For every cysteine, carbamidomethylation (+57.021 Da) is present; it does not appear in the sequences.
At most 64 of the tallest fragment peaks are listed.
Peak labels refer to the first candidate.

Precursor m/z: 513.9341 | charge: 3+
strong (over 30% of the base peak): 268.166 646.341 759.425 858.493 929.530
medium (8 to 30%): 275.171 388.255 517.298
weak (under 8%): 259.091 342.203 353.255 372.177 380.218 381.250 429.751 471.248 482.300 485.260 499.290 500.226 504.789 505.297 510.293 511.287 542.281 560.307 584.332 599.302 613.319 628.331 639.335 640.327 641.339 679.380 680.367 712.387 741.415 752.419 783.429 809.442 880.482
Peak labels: b(4)-H2O 500.226; y(10)(2+) 560.307; y(11)(2+) 640.327; y(6) 679.380
Potential peptides:
  FICPTEIAEFGKK (confidence 60%)

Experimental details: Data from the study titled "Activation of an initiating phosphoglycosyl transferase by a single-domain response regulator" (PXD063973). Biological source: Myxococcus xanthus DK 1622. Sample details: strain: DK1622 background; material: cells. Protease for the digest: trypsin. These are HCD spectra acquired on Orbitrap Exploris 480.